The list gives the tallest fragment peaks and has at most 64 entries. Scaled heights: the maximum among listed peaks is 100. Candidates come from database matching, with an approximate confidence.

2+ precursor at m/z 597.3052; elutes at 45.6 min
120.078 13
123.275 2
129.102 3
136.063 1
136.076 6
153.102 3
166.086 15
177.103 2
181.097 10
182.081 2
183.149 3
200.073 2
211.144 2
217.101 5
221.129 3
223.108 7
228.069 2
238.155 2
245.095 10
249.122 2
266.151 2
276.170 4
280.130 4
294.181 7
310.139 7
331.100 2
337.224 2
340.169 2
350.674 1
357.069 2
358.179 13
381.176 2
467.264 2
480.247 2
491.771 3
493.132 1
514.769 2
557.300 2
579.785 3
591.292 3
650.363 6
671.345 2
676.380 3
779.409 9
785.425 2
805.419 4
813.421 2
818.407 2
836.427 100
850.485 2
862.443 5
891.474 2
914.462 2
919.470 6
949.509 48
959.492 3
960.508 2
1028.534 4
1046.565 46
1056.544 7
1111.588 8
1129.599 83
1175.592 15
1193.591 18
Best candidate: M[+15.9949]PLGERITGGF
Conf.: very strong, 99%
Not ruled out: none
Mods: oxidation on M1
Elemental formula: C52H84N14O16S
Precursor mass error: +4.0 ppm
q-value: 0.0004
Taxon: Homo sapiens
Order not shown by the fragments: none
Peaks accounted for: 166.086 -> y1, 181.097 -> b2-CH4SO, 183.149 -> PL-CO internal, 211.144 -> PL internal, 217.101 -> a2, 223.108 -> y2, 245.095 -> b2, 280.130 -> y3, 294.181 -> b3-CH4SO, 340.169 -> b3-H2O, 350.674 -> b6++, 358.179 -> b3, 381.176 -> y4, 480.247 -> b5-CH4SO, 514.769 -> b10++, 650.363 -> y6, 779.409 -> y7, 813.421 -> b7, 818.407 -> y8-H2O, 836.427 -> y8, 850.485 -> b8-CH4SO, 949.509 -> y9, 1046.565 -> y10

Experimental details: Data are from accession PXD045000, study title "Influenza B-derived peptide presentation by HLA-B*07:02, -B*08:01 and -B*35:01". The specimen is from Homo sapiens. Sample details: strain: C1R.B*35:01; material: B-lymphoblastoid cells; genotype: transfected with HLA-B*35:01; treatment: uninfected; extract: HLA class I peptides immunopurified with W6/32 antibody; fraction: pool 4. Note that the peptides were measured with no protease digestion. Tandem mass spectra were obtained on Q Exactive.